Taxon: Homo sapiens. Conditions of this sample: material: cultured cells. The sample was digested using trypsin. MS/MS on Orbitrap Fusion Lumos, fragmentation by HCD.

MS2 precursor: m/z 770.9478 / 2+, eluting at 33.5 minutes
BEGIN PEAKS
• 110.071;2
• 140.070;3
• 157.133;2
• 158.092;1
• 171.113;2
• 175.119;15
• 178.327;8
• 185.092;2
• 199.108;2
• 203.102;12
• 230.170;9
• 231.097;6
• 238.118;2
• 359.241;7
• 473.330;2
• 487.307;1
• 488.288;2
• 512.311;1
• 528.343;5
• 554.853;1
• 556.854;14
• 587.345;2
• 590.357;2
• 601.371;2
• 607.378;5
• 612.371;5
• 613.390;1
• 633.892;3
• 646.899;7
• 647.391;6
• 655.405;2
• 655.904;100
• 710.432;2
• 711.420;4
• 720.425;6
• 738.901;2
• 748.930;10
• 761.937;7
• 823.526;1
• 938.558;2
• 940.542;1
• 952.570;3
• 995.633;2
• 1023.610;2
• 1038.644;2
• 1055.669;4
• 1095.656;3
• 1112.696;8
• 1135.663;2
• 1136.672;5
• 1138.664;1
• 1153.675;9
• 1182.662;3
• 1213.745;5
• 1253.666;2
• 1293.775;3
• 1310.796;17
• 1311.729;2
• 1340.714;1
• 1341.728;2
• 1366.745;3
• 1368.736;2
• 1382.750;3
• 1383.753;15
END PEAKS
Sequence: TEPTGPK(+229.16)LEALR
Confidence: 0.99
Formula: C65[13C]4H118N17[15N]O21 | Calculated monoisotopic mass: 1539.8823 Da | Precursor error: -0.8 ppm | Share of listed intensity explained: 70% | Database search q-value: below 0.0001 | From protein: Nuclear mitotic apparatus protein 1 (NUMA1, Q14980) | Protein's organism: Homo sapiens | Precursor neutral mass: 1539.881 Da
Ions assigned: 158.092: y1-NH3, 171.113: int(PT-CO), 175.119: y1, 199.108: int(PT), 203.102: a2, 230.170: whole tag, 231.097: b2, 359.241: y3, 488.288: y4, 528.343: y7++, 556.854: y8++, 601.371: y5, 607.378: y9++, 613.390: int(TGPK(+229.16)), 646.899: y10-H2O++, 647.391: y10-NH3++, 655.904: y10++, 711.420: y11-H2O++, 720.425: y11++, 761.937: parent-H2O++, 823.526: int(PTGPK(+229.16)L), 940.542: b7, 1038.644: y7-NH3, 1055.669: y7, 1112.696: y8, 1182.662: b9, 1213.745: y9, 1293.775: y10-NH3, 1310.796: y10